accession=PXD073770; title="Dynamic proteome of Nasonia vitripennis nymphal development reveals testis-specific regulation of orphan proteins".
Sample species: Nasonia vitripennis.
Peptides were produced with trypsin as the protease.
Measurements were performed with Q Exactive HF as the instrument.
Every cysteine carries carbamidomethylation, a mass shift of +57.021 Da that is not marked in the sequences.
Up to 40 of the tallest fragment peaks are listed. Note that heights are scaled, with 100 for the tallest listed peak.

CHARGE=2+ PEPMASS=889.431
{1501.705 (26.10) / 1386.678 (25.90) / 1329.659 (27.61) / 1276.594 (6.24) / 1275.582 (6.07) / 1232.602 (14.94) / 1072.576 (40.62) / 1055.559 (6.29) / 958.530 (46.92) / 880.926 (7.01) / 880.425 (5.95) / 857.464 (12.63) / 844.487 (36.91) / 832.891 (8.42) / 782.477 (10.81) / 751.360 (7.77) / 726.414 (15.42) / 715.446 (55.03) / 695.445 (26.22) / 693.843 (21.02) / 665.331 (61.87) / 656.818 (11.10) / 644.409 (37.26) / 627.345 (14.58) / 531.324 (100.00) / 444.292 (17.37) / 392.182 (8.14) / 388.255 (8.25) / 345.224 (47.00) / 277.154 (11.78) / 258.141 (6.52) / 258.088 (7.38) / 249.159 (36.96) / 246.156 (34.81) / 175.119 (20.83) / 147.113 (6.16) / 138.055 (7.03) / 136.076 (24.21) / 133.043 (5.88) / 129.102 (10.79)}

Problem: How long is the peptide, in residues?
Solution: Length: 16 residues.

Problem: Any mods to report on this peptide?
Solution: None.

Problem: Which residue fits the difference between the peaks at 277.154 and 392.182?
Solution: The gap is 115.028, which matches aspartate (D), residue mass 115.027.

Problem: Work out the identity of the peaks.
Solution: 175.119 y1, 246.156 y2, 345.224 y3, 444.292 y4, 531.324 y5, 644.409 y6, 715.446 y7, 844.487 y8, 958.530 y9, 1072.576 y10, 1232.602 y11, 1329.659 y12, 665.331 y12(2+), 1386.678 y13, 693.843 y13(2+), 1501.705 y14, 751.360 y14(2+), 832.891 y15(2+), 277.154 b2, 392.182 b3, 656.818 y12-NH3(2+), 249.159 a2, 880.425 precursor-H2O(2+), 133.043 imm(C(cam)), 136.076 imm(Y), 880.926 precursor-H2O(2+)+i

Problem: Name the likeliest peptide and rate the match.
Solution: LYDGPCNNEAISVVAR
Confidence in the match: almost certain

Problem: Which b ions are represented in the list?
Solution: b2 and b3.

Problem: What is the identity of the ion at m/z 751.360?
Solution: It is y14(2+) at m/z 751.360: the last 14 residues (DGPCNNEAISVVAR), charge 2+.

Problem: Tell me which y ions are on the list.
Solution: y1, y2, y3, y4, y5, y6, y7, y8, y9, y10, y11, y12, y13, y14 and y15.

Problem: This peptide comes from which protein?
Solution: Kazal-like domain-containing protein (A0A7M7QMC3), residues 906 to 921 (shared; other genes: 2).